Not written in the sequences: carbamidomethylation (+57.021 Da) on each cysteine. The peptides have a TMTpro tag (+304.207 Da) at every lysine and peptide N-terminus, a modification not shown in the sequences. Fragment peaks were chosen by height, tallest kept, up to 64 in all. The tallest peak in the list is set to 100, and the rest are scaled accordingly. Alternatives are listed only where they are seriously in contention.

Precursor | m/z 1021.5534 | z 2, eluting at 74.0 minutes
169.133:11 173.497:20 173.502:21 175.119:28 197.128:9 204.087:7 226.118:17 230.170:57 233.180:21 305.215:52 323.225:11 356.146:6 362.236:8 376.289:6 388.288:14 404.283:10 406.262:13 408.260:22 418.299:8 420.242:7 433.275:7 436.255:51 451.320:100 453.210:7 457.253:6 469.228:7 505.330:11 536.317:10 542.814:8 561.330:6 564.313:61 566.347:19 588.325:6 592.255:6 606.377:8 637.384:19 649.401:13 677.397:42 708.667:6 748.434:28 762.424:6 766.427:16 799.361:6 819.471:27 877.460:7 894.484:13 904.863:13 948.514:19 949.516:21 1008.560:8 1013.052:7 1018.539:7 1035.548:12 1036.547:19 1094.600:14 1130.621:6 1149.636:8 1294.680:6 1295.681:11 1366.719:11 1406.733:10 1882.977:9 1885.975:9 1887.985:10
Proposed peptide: MQLAAESLQEADK
Probability: 0.99
Close rivals: -
PTMs: only the fixed ones | Chemical formula: C75[13C]14H150N18[15N]4O29S | Calculated mass: 2041.1011 Da | Intensity explained: 54% | Bond coverage: 12 of 12 | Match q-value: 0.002 | Source protein: Conserved oligomeric Golgi complex subunit 7 (Cog7, Q3T1G7) | Observed mass: 2041.092 Da | Order taken from the database: none
Peak labels:
169.133 11 ?
173.497 20 ?
173.502 21 ?
175.119 28 ?
197.128 9 ?
204.087 7 ?
226.118 17 ?
230.170 57 ?
233.180 21 ?
305.215 52 cleaved tag
323.225 11 ?
356.146 6 ?
362.236 8 ?
376.289 6 ?
388.288 14 ?
404.283 10 ?
406.262 13 ?
408.260 22 a1
418.299 8 ?
420.242 7 ?
433.275 7 ?
436.255 51 b1
451.320 100 y1
453.210 7 ?
457.253 6 ?
469.228 7 ?
505.330 11 ?
536.317 10 a2
542.814 8 ?
561.330 6 ?
564.313 61 b2
566.347 19 y2
588.325 6 ?
592.255 6 ?
606.377 8 ?
637.384 19 y3
649.401 13 a3
677.397 42 b3
708.667 6 ?
748.434 28 b4
762.424 6 ?
766.427 16 y4
799.361 6 ?
819.471 27 b5
877.460 7 y5-NH3
894.484 13 y5
904.863 13 ?
948.514 19 b6
949.516 21 b6 isotope
1008.560 8 ?
1013.052 7 precursor-NH3 2+
1018.539 7 ?
1035.548 12 b7
1036.547 19 ?
1094.600 14 y7
1130.621 6 b8-H2O
1149.636 8 ?
1294.680 6 y9
1295.681 11 ?
1366.719 11 ?
1406.733 10 ?
1882.977 9 ?
1885.975 9 ?
1887.985 10 ?

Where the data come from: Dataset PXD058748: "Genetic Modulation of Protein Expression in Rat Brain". Sample species: Rattus norvegicus. The sample: material: whole brain. Digest: trypsin. Spectra from Orbitrap Fusion, fragmentation method HCD.